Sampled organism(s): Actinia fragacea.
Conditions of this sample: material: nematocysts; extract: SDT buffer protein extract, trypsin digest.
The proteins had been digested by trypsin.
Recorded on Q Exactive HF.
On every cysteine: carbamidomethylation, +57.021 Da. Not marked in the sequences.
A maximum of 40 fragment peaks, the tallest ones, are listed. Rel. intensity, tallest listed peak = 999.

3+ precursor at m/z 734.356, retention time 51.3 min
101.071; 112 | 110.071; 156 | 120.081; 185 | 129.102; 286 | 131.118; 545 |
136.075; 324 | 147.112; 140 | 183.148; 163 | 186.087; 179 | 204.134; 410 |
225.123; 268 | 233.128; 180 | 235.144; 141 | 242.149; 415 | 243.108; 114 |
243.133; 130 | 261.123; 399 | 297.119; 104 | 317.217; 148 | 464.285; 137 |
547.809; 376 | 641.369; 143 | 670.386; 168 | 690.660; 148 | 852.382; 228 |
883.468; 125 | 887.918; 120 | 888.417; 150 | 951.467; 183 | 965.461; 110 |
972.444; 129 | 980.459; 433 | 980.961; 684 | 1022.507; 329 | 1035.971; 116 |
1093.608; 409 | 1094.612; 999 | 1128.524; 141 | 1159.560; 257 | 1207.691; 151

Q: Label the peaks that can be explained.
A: imm(Q) (101.07), imm(H) (110.07), imm(F) (120.08), y1-H2O+ (129.10), y1+ (147.11), y2+ (204.13), b2-NH3+ (225.12), b2+ (242.15), y3+ (317.22), y4+ (464.29), y15++ (887.92), y15++ M+1 (888.42), y8+ (951.47), y17++ (980.46), y17++ M+1 (980.96), y9+ (1022.51), y18-NH3++ (1035.97), y10+ (1159.56)

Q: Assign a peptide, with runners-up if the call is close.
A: IQGQNQEMLHAACQQFLGK
Certainty: 99%

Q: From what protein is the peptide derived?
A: Flotillin-1-like (LOC116308665, A0A6P8JF55, Actinia tenebrosa), residues 75 to 93.